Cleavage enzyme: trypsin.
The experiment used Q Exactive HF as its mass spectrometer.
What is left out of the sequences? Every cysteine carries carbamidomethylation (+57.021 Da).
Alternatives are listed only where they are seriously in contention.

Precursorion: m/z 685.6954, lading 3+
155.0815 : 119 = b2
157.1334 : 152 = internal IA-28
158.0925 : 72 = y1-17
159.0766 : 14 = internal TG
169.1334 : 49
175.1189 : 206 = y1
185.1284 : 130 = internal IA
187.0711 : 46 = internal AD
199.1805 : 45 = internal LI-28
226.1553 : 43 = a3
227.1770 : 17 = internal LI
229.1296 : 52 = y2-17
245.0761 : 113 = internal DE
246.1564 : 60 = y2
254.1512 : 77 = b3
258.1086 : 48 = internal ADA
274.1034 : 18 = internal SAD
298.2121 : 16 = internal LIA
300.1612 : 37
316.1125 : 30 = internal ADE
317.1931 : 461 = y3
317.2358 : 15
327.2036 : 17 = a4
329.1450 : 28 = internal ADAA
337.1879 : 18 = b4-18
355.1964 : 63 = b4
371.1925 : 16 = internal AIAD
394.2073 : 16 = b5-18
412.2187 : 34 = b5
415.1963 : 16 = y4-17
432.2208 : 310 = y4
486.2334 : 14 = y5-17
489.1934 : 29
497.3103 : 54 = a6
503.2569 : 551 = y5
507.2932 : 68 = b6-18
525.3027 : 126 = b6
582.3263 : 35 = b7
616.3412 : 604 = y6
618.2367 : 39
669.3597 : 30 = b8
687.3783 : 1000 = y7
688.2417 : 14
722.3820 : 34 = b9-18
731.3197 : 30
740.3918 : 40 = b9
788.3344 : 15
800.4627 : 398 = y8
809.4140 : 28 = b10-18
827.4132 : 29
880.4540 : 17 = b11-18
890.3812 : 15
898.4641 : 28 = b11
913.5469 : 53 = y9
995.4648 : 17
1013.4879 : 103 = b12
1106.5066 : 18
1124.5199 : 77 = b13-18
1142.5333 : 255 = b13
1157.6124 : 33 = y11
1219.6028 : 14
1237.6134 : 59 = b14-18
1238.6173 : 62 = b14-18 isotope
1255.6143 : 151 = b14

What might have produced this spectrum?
{"GPVTGIGSASADELIAIADAAR": 0.99}

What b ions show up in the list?
b2, b3, b4, b5, b6, b7, b8, b9, b11, b12, b13 and b14.